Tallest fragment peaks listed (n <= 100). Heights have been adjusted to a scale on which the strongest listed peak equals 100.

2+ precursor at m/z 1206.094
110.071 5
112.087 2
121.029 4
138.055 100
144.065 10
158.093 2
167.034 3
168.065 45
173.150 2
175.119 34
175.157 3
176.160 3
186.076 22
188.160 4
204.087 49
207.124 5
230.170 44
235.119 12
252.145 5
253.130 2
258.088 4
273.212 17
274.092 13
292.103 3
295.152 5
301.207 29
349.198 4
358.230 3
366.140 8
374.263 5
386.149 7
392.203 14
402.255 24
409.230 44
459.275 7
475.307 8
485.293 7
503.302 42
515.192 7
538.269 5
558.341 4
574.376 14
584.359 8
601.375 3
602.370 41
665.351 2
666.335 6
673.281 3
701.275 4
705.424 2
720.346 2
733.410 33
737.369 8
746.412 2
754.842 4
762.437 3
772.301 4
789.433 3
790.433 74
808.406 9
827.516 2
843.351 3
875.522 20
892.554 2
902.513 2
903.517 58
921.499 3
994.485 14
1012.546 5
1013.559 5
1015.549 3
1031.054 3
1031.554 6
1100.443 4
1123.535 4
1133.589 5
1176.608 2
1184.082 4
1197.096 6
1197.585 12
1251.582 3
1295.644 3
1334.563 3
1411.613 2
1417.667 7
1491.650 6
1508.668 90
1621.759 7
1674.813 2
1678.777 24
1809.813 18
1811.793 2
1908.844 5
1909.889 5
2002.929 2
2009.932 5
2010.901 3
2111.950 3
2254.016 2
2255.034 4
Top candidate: [TMT6plex]-ATTVMGIPC[Carbamidomethyl]QEWAAQEPHR (confident)
Mods: a TMT 6/10/11-plex tag on the N-terminus and carbamidomethylation on C9; Chemical formula: C101[13C]4H164N29[15N]O31S2; Matched intensity: 67%; Bonds covered: 17 of 18; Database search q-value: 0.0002; Protein match: Plasminogen (PLG, P80009); Residues: 17-35; Taxon: Canis lupus; Neutral mass: 2410.173 Da
Peak identities:
| m/z | ion |
|---|---|
| 1508.668 | y12 |
| 790.433 | b6 |
| 903.517 | b7 |
| 230.170 | intact tag |
| 409.230 | y3 |
| 503.302 | b3 |
| 602.370 | b4 |
| 175.119 | y1 |
| 733.410 | b5 |
| 301.207 | b1 |
| 402.255 | b2 |
| 1678.777 | y14 |
| 875.522 | a7 |
| 1809.813 | y15 |
| 273.212 | a1 |
| 994.485 | y8 |
| 574.376 | a4 |
| 392.203 | y3-NH3 |
| 235.119 | int. PH |
| 1197.585 | parent-NH3^2+ |
| 808.406 | y7 |
| 737.369 | y6 |
| 475.307 | a3 |
| 584.359 | b4-H2O |
| 515.192 | int. PC[Carbamidomethyl]QE |
| 485.293 | b3-H2O |
| 1621.759 | y13 |
| 386.149 | int. PC[Carbamidomethyl]Q |
| 1491.650 | y12-NH3 |
| 666.335 | y5 |
| 1197.096 | parent-H2O^2+ |
| 538.269 | y4 |
| 110.071 | imm(H) |
| 207.124 | int. PH-CO |
| 2009.932 | y17 |
| 374.263 | a2 |
| 295.152 | y2-NH3 |
| 1123.535 | y9 |
| 258.088 | int. PC[Carbamidomethyl] |
| 754.842 | y12^2+ |
| 701.275 | int. PC[Carbamidomethyl]QEW |
| 762.437 | a6 |
| 1251.582 | y10 |
| 720.346 | y6-NH3 |
| 158.093 | y1-NH3 |
| 1411.613 | y11 |
| 1674.813 | b13 |
| 112.087 | imm(R-NH3) |

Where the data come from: Species sampled: Canis lupus. Experimental condition: material: serum. Protease: trypsin. Data were collected on Q Exactive.